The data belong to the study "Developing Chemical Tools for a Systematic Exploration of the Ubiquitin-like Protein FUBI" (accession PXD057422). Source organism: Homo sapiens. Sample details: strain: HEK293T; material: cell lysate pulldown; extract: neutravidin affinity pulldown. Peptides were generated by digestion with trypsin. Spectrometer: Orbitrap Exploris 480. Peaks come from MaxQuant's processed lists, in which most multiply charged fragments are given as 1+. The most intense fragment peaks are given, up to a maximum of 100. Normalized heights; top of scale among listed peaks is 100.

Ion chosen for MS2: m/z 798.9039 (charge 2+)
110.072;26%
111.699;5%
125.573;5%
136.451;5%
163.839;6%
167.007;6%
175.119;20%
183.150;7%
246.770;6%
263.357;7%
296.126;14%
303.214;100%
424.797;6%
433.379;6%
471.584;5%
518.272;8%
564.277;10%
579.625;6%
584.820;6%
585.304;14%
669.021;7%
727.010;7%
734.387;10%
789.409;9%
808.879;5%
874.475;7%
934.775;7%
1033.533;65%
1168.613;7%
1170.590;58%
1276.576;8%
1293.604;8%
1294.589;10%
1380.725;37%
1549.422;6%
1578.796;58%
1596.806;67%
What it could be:
* ESPLHGTQ[Deamidated]NTIN[Deamidated]KR - uncertain
* ESPLHGTQN[Deamidated]TIN[Deamidated]KR - outside chance
Localization is not certain.
Ion assignments, taking the likeliest candidate:
303.21	y2
1596.81	precursor
1033.53	y9
1170.59	y10
1380.73	y12
110.07	H immonium
175.12	y1
296.13	b3-H2O
734.39	y13^2
1294.59	b12
564.28	b5
1276.58	b12-H2O